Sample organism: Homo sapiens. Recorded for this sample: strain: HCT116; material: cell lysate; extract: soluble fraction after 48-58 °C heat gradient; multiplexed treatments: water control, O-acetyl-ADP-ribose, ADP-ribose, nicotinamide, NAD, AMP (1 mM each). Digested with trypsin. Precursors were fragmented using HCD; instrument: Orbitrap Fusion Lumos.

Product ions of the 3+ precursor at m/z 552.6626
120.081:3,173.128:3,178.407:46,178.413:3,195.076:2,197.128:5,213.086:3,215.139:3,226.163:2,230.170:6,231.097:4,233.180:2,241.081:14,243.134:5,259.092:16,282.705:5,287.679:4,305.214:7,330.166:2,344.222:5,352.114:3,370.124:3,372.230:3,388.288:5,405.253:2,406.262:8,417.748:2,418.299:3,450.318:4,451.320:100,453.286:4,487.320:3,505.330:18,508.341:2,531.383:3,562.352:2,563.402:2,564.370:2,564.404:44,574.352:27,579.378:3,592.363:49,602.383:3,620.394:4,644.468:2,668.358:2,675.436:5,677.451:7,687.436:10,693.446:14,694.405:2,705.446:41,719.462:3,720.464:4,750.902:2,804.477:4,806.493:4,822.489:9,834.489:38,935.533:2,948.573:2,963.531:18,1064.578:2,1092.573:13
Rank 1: [+304.2071]-TVSLEEELK[+304.2071], very strong
PTMs: a TMTpro tag on the N-terminus and a TMTpro tag on K9 | Chemical formula: C61[13C]14H128N12[15N]4O24 | Matched intensity: 76% | Bond coverage: 8 of 8 | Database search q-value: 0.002 | Protein's organism: Homo sapiens | Precursor neutral mass: 1654.966 Da | Specificity: one end was not made by the enzyme | Order not fixed by the main ion series: none
Fragment ions: 215.139 is LE-CO internal, 226.163 is y1++, 231.097 is EE-CO internal, 241.081 is EE-H2O internal, 243.134 is LE internal, 259.092 is EE internal, 282.705 is y2++, 305.214 is intact tag, 330.166 is SLE internal, 406.262 is b1, 451.320 is y1, 487.320 is b2-H2O, 505.330 is b2, 564.370 is a3, 564.404 is y2, 574.352 is b3-H2O, 592.363 is b3, 675.436 is y3-H2O, 677.451 is a4, 687.436 is b4-H2O, 693.446 is y3, 705.446 is b4, 804.477 is y4-H2O, 806.493 is a5, 822.489 is y4, 834.489 is b5, 935.533 is a6, 963.531 is b6, 1064.578 is a7, 1092.573 is b7